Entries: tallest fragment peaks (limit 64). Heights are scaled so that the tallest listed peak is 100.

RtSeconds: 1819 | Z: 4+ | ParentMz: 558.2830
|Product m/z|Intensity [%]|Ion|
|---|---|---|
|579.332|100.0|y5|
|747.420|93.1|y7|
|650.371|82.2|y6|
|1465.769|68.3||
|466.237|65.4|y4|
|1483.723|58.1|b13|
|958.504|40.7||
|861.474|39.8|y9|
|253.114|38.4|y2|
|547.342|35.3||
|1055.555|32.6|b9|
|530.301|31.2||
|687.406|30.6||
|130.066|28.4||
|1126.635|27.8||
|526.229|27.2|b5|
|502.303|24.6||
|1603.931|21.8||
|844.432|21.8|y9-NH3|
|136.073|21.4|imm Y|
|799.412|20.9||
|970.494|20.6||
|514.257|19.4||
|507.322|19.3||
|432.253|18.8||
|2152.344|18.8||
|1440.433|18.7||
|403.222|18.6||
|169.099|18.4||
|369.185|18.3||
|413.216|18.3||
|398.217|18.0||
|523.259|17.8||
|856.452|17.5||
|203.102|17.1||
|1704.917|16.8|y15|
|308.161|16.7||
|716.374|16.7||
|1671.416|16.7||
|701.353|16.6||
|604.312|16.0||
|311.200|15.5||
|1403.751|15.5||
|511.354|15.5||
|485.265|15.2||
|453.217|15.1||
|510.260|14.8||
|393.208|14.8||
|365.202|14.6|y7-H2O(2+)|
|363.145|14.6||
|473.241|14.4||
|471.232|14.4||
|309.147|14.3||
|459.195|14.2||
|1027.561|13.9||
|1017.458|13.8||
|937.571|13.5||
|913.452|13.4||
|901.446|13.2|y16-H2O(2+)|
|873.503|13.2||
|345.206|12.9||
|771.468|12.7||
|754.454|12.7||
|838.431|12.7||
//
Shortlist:
  GPQQDPRLYWQGGPALGRSF - 90%
PTMs: none
Elemental formula: C101H148N30O28
Share of listed intensity explained: 39%
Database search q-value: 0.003
Source protein: CD70 antigen (CD70, P32970)
Location: 66-85
Organism: Homo sapiens
Order taken from the database: G1-D5, P6-Y9, W10-Q11, G17-R18, S19-F20

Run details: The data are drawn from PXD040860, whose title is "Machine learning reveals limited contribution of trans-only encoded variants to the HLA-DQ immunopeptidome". Sample from Homo sapiens. The sample: run type: fraction series; strain: IHW09043; material: HLA-homozygous B lymphoblastoid cells; medium: RPMI with 15% fetal bovine serum and sodium pyruvate; extract: HLA-DQ-bound peptides (SPVL3 antibody affinity eluate); fraction: RP-HPLC fraction 23. No protease step here; the peptides were measured undigested. The instrument in this experiment was TripleTOF 5600.